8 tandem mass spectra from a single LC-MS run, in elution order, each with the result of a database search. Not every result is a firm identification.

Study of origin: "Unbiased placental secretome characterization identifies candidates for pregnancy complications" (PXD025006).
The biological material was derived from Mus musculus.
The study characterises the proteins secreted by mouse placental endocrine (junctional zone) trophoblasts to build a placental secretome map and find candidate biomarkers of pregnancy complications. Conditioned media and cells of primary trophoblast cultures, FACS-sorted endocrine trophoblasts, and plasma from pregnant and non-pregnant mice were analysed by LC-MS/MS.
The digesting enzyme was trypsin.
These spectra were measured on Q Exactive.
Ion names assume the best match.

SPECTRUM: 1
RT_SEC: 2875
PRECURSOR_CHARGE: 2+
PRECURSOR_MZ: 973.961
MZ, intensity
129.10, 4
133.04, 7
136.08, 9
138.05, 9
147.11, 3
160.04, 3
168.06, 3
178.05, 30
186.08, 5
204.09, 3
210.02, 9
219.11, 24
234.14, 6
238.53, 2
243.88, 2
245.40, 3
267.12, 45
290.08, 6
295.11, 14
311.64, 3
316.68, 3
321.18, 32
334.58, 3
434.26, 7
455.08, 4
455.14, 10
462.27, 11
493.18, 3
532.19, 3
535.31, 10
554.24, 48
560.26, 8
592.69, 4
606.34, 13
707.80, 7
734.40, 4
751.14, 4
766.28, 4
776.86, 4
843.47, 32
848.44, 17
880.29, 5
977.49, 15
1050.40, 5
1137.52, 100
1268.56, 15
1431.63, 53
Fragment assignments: 147.11 -> y1 +K | 234.14 -> y2 +S | 321.18 -> y3 +S | 434.26 -> y4 +I | 535.31 -> y5 +T | 606.34 -> y6 +A | 734.40 -> y7 +Q | 848.44 -> y8 +N | 977.49 -> y9 +E | 1137.52 -> y10 +C(+57.02) | 1268.56 -> y11 +M | 1431.63 -> y12 +Y | 129.10 -> y1-H2O | 560.26 -> y10-H2O^2+ | 707.80 -> y12-NH3^2+ | 267.12 -> YM-CO internal | 290.08 -> C(+57.02)E internal | 295.11 -> YM internal | 455.14 -> YMC(+57.02) internal | 133.04 -> C(cam) immonium | 136.08 -> Y immonium
Proposed peptide: AELAKYMC(+57.02)ENQATISSK isolated at M+3 (prob. 90%)
Mods: carbamidomethylation on C8 | Taxon: Mus musculus | Neutral mass: 1945.907 Da (M+3 peak)

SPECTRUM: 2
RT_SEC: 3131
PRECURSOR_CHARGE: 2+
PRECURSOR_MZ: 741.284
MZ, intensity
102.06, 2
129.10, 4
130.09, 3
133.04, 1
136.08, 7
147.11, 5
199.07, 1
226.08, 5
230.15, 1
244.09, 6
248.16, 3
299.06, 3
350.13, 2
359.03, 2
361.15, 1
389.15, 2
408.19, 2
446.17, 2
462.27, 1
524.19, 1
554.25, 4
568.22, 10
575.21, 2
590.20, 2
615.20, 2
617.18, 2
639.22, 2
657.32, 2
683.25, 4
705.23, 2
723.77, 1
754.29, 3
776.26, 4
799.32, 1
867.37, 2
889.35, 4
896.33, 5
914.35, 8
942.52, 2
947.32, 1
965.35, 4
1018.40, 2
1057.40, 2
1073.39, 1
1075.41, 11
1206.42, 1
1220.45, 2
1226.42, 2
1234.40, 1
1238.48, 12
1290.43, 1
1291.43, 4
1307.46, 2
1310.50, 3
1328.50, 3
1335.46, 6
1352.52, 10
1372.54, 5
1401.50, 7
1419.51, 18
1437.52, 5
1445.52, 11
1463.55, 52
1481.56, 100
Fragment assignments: 147.11 -> y1 +K | 248.16 -> y2 +T | 408.19 -> y3 +C(+57.02) | 568.22 -> y4 +C(+57.02) | 683.25 -> y5 +D | 754.29 -> y6 +A | 867.37 -> y7 +L | 1018.40 -> y8 +E(+21.98) | 1075.41 -> y9 +G | 1238.48 -> y10 +Y | 1352.52 -> y11 +N | 244.09 -> b2 +EN | 615.20 -> b5 +YGE(+21.98) | 799.32 -> b7 +LA | 914.35 -> b8 +D | 1234.40 -> b10 +C(+57.02)C(+57.02) | 1335.46 -> b11 +T | 129.10 -> y1-H2O | 130.09 -> y1-NH3 | 230.15 -> y2-H2O | 1057.40 -> y9-H2O | 226.08 -> b2-H2O | 389.15 -> b3-H2O | 446.17 -> b4-H2O | 896.33 -> b8-H2O | 102.06 -> a1 | 1206.42 -> a10 | 1307.46 -> a11 | 1481.56 -> precursor | 133.04 -> C(cam) immonium | 136.08 -> Y immonium
Proposed peptide: ENYGELADC(+57.02)C(+57.02)TK and a sodium ion in place of a proton (+21.982 Da), position not fixed by the fragments (prob. 90%)
Taxon: Mus musculus | Neutral mass: 1480.553 Da

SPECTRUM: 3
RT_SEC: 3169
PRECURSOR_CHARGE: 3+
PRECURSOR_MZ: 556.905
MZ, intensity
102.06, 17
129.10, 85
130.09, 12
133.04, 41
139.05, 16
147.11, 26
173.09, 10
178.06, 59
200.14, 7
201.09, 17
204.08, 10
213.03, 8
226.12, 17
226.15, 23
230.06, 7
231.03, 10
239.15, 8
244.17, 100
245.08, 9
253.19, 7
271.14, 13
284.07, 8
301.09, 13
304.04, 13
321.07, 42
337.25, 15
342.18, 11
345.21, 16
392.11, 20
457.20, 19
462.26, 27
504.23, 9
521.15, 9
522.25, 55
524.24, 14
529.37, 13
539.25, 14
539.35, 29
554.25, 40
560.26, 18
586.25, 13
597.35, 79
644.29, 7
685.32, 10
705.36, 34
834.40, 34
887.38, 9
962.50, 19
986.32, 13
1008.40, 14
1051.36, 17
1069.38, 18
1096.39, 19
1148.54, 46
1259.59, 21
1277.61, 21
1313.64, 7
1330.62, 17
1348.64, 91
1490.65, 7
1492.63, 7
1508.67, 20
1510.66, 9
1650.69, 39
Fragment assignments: 147.11 -> y1 +K | 244.17 -> y2 +P | 345.21 -> y3 +T | 705.36 -> y6 +SC(+57.02)L | 834.40 -> y7 +E | 962.50 -> y8 +K | 1277.61 -> y11 +EAD | 1348.64 -> y12 +A | 1508.67 -> y13 +C(+57.02) | 321.07 -> b2 +C(+57.02)C(+57.02) | 392.11 -> b3 +A | 521.15 -> b4 +E | 129.10 -> y1-H2O | 130.09 -> y1-NH3 | 226.15 -> y2-H2O | 1259.59 -> y11-H2O | 1330.62 -> y12-H2O | 1490.65 -> y13-H2O | 133.04 -> a1 | 102.06 -> E immonium
Proposed peptide: C(+57.02)C(+57.02)AEADKESC(+57.02)LTPK (prob. 99%)
Mods: carbamidomethylation on C1, carbamidomethylation on C2 and carbamidomethylation on C10 | Taxon: Mus musculus | Neutral mass: 1667.693 Da

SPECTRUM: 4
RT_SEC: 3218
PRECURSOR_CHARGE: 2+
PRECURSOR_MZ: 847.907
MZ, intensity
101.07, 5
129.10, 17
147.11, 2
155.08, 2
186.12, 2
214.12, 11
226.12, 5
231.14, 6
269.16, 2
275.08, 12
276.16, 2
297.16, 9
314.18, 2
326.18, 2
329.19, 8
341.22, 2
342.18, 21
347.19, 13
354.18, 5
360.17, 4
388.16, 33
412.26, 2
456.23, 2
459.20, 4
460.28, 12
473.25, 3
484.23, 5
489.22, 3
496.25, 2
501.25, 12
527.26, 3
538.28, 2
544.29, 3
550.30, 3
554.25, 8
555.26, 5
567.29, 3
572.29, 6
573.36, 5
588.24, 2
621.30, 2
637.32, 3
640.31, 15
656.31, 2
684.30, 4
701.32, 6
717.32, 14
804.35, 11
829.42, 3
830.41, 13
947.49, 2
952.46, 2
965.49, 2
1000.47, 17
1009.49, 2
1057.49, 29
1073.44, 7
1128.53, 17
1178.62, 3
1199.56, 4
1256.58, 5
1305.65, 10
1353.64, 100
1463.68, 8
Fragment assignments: 329.19 -> y3 +PGR | 489.22 -> y4 +C(+57.02) | 717.32 -> y6 +PM | 804.35 -> y7 +S | 1000.47 -> y9 +PV | 1057.49 -> y10 +G | 1128.53 -> y11 +A | 1199.56 -> y12 +A | 1256.58 -> y13 +G | 1353.64 -> y14 +P | 214.12 -> b2 +(+57.02)-VG | 342.18 -> b3 +Q | 496.25 -> b5 +PG | 567.29 -> b6 +A | 1463.68 -> b15 | 621.30 -> b7-NH3 | 129.10 -> a1 | 186.12 -> a2 | 314.18 -> a3 | 155.08 -> PG internal | 226.12 -> QP internal | 297.16 -> PGAA internal | 354.18 -> QPGA internal | 101.07 -> Q immonium
Proposed peptide: (+57.02)-VGQPGAAGPVSPMC(+57.02)PGR (prob. 70%)
Neutral mass: 1693.799 Da

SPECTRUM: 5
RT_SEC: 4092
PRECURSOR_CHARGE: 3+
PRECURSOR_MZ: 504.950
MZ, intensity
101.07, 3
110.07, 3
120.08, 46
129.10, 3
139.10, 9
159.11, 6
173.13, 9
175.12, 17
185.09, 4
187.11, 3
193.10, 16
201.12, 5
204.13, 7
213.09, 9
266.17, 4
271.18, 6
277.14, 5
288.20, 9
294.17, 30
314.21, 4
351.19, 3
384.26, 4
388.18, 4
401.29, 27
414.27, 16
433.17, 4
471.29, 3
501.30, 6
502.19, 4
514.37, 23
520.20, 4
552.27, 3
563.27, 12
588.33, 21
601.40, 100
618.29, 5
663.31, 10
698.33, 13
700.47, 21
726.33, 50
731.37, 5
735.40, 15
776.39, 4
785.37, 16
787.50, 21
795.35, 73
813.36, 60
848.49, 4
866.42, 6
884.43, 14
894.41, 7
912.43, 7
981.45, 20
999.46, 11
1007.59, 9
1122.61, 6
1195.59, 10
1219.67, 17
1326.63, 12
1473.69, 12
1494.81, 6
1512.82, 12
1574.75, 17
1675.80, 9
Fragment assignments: 175.12 -> y1 +R | 288.20 -> y2 +L | 401.29 -> y3 +L | 514.37 -> y4 +L | 601.40 -> y5 +S | 700.47 -> y6 +V | 787.50 -> y7 +S | 1122.61 -> y9 +D(+57.02)Y | 1219.67 -> y10 +P | 294.17 -> b2 +RH | 563.27 -> b4 +PD(+57.02) | 726.33 -> b5 +Y | 813.36 -> b6 +S | 912.43 -> b7 +V | 999.46 -> b8 +S | 271.18 -> y2-NH3 | 384.26 -> y3-NH3 | 277.14 -> b2-NH3 | 187.11 -> b3-H2O^2+ | 795.35 -> b6-H2O | 981.45 -> b8-H2O | 266.17 -> a2 | 698.33 -> a5 | 785.37 -> a6 | 884.43 -> a7 | 1512.82 -> precursor | 173.13 -> SL-CO internal | 201.12 -> SL internal | 314.21 -> SLL internal | 433.17 -> PD(+57.02)Y internal | 520.20 -> PD(+57.02)YS internal | 110.07 -> H immonium
Proposed peptide: RHPD(+57.02)YSVSLLLR (prob. 75%)
Neutral mass: 1511.828 Da

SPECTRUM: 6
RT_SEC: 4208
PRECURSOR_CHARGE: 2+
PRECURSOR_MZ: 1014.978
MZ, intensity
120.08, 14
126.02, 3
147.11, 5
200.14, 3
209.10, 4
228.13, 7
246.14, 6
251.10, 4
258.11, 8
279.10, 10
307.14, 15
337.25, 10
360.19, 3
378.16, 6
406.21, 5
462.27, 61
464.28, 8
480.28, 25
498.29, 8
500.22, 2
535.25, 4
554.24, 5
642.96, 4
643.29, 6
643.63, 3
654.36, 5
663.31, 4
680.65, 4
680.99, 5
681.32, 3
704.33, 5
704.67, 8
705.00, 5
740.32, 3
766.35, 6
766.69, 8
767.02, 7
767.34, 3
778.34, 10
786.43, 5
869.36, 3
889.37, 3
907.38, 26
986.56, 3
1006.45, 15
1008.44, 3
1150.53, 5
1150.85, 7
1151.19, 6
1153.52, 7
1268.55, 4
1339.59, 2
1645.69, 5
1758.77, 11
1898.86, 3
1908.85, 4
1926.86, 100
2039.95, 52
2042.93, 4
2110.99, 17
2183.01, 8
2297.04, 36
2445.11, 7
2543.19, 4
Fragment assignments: 246.14 -> y2 +LN | 360.19 -> y3 +N | 279.10 -> b2 +DY | 378.16 -> b3 +V | 740.32 -> b6 +SQF | 869.36 -> b7 +E | 228.13 -> y2-H2O | 251.10 -> a2 | 120.08 -> F immonium
Proposed peptide: DYVSQFESSSLGQQLNLN (prob. 65%)
Neutral mass: 2027.941 Da

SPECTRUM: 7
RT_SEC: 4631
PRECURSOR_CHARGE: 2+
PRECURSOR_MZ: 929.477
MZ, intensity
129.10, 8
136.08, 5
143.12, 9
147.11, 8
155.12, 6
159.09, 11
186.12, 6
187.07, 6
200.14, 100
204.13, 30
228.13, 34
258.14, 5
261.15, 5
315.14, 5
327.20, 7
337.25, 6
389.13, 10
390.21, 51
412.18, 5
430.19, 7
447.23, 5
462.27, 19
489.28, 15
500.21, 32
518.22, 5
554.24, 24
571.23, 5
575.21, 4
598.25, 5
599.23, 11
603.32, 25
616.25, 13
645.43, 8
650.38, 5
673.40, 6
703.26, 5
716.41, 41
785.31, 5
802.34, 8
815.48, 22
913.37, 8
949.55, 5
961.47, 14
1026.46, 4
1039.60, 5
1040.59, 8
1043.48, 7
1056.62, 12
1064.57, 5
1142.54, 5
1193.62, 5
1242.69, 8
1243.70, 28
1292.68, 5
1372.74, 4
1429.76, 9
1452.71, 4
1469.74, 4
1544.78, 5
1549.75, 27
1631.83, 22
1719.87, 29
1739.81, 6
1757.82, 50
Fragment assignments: 147.11 -> y1 +K | 204.13 -> y2 +G | 390.21 -> y3 +W | 489.28 -> y4 +V | 603.32 -> y5 +N | 716.41 -> y6 +L | 815.48 -> y7 +V | 1056.62 -> y9 +QL | 1242.69 -> y10 +W | 228.13 -> b2 +(+57.02)-GL | 430.19 -> b4 +SD | 616.25 -> b6 +GE | 802.34 -> b7 +W | 1043.48 -> b9 +QL | 1142.54 -> b10 +V | 129.10 -> y1-H2O | 186.12 -> y2-H2O | 1039.60 -> y9-NH3 | 412.18 -> b4-H2O | 598.25 -> b6-H2O | 913.37 -> b8-NH3 | 200.14 -> a2 | 187.07 -> GE internal | 315.14 -> WQ internal | 327.20 -> VLN internal | 389.13 -> SDGE internal | 159.09 -> W immonium
Proposed peptide: (+57.02)-GLSDGEWQLVLNVWGK (prob. 40%) or GLSD(+57.02)GEWQLVLNVWGK (prob. 15%)
Same sequence; the site is what is uncertain.
Neutral mass: 1856.939 Da

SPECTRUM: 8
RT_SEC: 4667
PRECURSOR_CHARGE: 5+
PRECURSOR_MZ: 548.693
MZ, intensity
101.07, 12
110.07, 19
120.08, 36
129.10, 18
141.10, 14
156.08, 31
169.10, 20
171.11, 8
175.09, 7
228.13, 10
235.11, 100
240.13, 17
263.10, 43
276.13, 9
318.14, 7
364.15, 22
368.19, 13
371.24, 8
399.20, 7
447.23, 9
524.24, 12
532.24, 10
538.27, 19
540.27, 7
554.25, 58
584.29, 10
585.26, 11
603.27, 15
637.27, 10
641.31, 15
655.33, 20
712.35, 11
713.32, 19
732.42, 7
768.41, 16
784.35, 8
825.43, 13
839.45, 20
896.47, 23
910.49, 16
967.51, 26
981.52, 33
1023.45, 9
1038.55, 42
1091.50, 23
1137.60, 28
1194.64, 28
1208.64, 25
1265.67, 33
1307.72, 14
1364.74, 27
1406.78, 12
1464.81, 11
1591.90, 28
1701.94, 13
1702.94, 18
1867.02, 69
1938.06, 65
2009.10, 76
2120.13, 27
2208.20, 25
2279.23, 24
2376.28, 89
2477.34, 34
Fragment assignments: 156.08 -> y1 +H | 447.23 -> y3 +KY | 641.31 -> y4 +H(+57.02) | 712.35 -> y5 +A | 825.43 -> y6 +L | 896.47 -> y7 +A | 967.51 -> y8 +A | 1038.55 -> y9 +A | 1137.60 -> y10 +V | 1194.64 -> y11 +G | 1265.67 -> y12 +A | 1364.74 -> y13 +V | 1591.90 -> y15 +KV | 1867.02 -> y17 +FQ | 1938.06 -> y18 +A | 2009.10 -> y19 +A | 2208.20 -> y21 +AQ | 2279.23 -> y22 +A | 2376.28 -> y23 +P | 2477.34 -> y24 +T | 263.10 -> b2 +DF | 364.15 -> b3 +T | 532.24 -> b5 +PA | 603.27 -> b6 +A | 1702.94 -> y16-NH3 | 2120.13 -> y20-NH3 | 585.26 -> b6-H2O | 713.32 -> b7-H2O | 235.11 -> a2 | 141.10 -> PA-CO internal | 169.10 -> PA internal | 171.11 -> VA internal | 228.13 -> VAG internal | 240.13 -> PAA internal | 276.13 -> FQ internal | 368.19 -> PAAQ internal | 101.07 -> Q immonium | 110.07 -> H immonium | 120.08 -> F immonium
Proposed peptide: DFTPAAQAAFQKVVAGVAAALAH(+57.02)KYH (prob. 55%) or DFTPAAQAAFQK(+57.02)VVAGVAAALAHKYH (prob. 5%)
Same sequence; the site is what is uncertain.
Neutral mass: 2738.429 Da